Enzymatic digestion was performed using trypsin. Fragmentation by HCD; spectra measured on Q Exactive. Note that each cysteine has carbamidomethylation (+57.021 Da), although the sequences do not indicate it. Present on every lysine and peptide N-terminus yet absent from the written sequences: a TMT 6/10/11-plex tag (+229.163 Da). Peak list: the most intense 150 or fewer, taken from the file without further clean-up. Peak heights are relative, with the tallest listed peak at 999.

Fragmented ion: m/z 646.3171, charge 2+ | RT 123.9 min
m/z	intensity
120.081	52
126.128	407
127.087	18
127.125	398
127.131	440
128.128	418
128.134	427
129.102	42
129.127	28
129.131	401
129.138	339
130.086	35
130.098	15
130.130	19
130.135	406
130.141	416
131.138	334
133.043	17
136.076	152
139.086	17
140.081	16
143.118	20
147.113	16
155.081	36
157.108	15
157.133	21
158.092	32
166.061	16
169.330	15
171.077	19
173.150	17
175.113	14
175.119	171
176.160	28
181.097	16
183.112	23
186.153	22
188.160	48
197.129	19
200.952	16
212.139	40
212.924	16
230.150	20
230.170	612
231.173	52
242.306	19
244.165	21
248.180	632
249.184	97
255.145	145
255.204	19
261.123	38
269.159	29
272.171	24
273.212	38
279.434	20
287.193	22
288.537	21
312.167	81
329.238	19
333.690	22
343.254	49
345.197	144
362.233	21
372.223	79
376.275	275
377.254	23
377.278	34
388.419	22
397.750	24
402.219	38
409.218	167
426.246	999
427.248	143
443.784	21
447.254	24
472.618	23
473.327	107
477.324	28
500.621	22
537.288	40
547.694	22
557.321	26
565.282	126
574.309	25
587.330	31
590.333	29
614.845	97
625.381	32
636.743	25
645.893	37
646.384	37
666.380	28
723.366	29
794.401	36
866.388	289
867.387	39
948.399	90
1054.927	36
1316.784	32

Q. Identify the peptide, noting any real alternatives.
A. DGYWDPGPR
P(correct): 95%

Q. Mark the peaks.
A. 175.119 y1 +R, 272.171 y2 +P, 426.246 y4 +PG, 345.197 b1 +D, 402.219 b2 +G, 565.282 b3 +Y, 866.388 b5 +WD, 157.108 y1-H2O, 158.092 y1-NH3, 255.145 y2-NH3, 312.167 y3-NH3, 409.218 y4-NH3, 537.288 a3, 127.087 internal PG-CO, 155.081 internal PG, 136.076 imm(Y), 230.170 intact tag, 126.128 reporter ion, 127.125 reporter ion, 127.131 reporter ion, 128.128 reporter ion, 128.134 reporter ion, 129.127 reporter ion, 129.131 reporter ion, 129.138 reporter ion, 130.130 reporter ion, 130.135 reporter ion, 130.141 reporter ion, 131.138 reporter ion, 231.173 intact tag M+1, 427.248 y4 M+1, 867.387 b5 M+1

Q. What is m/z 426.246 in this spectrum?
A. At m/z 426.246: y4, corresponding to the last 4 residues (PGPR), charge 1+.

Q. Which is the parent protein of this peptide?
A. Phospholipid-transporting ATPase ABCA1 (ABCA1, O95477), residues 571 to 579.

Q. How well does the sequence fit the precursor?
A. The m/z calculates to 646.3171, so the error is 0.0 ppm.